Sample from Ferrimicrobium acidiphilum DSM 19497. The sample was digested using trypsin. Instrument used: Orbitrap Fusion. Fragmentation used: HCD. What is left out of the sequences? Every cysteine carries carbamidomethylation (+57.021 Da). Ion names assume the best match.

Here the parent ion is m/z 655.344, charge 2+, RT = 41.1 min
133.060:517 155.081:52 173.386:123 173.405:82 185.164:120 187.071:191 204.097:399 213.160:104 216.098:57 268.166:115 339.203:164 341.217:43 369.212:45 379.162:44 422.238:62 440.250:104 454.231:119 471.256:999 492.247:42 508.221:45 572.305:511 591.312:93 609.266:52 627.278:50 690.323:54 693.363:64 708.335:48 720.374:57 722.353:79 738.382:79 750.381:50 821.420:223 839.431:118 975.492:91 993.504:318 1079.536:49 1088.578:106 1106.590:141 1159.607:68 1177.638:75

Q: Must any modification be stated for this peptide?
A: Nope.

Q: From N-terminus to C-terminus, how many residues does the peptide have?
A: 12 residues.

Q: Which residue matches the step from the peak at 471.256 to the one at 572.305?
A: They sit 101.049 apart, and that matches threonine (T) (residue mass 101.048).

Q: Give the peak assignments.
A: 133.06 = y1 | 204.10 = y2 | 471.26 = y5 | 572.31 = y6 | 213.16 = b2 | 591.31 = b5 | 738.38 = b6 | 839.43 = b7 | 993.50 = b9 | 1106.59 = b10 | 187.07 = y2-NH3 | 454.23 = y5-NH3 | 720.37 = b6-H2O | 821.42 = b7-H2O | 975.49 = b9-H2O | 1088.58 = b10-H2O | 1159.61 = b11-H2O | 185.16 = a2 | 155.08 = internal PG | 216.10 = internal SQ | 268.17 = internal PGL | 339.20 = internal PGLA | 369.21 = internal TPGL | 379.16 = internal SQY | 492.25 = internal LSQY

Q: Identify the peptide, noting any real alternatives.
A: VLSQYFTPGLAN (0.99)